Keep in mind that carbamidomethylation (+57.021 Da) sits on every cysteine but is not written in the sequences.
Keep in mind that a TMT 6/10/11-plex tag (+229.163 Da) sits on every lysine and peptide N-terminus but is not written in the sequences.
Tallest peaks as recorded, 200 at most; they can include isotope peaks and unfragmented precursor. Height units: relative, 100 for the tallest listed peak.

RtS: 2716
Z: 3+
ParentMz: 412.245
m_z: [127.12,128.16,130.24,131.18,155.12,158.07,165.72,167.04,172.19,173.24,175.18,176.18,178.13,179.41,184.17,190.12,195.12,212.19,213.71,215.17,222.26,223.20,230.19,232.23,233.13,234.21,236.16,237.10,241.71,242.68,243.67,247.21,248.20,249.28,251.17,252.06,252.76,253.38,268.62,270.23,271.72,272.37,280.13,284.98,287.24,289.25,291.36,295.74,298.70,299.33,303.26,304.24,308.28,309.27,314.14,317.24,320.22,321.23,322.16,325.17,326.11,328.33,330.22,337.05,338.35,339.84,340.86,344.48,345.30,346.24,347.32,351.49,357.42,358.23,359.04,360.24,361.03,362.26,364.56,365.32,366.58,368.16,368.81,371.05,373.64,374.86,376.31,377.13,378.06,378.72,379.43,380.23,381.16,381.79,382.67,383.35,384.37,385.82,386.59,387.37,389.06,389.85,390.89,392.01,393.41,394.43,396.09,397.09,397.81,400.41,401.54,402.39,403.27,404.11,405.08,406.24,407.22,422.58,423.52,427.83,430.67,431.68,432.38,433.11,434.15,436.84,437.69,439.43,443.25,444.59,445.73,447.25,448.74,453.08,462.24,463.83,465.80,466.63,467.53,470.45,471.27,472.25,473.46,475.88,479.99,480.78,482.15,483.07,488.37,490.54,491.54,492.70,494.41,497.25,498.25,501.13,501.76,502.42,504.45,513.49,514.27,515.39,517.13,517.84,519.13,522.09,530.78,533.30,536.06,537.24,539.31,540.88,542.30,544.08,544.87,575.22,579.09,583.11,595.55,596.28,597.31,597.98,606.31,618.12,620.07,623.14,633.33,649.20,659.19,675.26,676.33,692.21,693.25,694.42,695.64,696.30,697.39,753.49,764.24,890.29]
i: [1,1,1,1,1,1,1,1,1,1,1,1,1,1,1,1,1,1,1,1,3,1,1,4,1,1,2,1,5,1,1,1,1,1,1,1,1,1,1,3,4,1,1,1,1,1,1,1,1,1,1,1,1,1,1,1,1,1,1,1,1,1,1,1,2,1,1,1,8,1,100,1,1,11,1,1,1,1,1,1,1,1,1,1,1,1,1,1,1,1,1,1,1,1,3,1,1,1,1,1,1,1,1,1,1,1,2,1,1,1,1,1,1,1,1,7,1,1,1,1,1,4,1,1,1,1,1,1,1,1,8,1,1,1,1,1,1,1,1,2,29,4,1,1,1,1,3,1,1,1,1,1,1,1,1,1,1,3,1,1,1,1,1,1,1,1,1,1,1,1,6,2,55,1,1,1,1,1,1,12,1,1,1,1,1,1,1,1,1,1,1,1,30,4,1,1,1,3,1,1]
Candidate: QLAPGGHLGR
Confidence: 99%
Close rivals: -
Formula: C51[13C]4H92N17[15N]O14
Cleavages seen: 8 of 9
Protein match: 60S ribosomal protein L4-B (PAPYR_3199, A0ABQ8UQ40)
Precursor neutral mass: 1233.713 Da
Specificity: one end was not made by the enzyme
Matched peaks:
mz,ion
232.23,y2
241.71,y4²⁺
270.23,y5²⁺
345.30,y3
347.32,y7²⁺
358.23,b1
359.04,b1 iso1
382.67,y8²⁺
406.24,precursor-H2O³⁺
445.73,b7²⁺
471.27,b2
472.25,b2 iso1
482.15,y4
483.07,y4 iso1
502.42,b8²⁺
539.31,y5
542.30,b3
596.28,y6
597.31,y6 iso1
693.25,y7
694.42,y7 iso1
753.49,b6

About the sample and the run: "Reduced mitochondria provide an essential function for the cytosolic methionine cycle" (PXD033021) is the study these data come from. The sample was sourced from Paratrimastix pyriformis. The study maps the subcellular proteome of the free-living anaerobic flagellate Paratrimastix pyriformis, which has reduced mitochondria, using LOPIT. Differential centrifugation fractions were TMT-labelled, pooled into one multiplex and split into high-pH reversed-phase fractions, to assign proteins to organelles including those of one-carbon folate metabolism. Sample conditions: material: cells; tmt channels: differential centrifugation subcellular fractions (LOPIT). Digest: trypsin. Spectra were recorded on Orbitrap Fusion using CID fragmentation. Expect fragment mass errors of up to 0.5 m/z.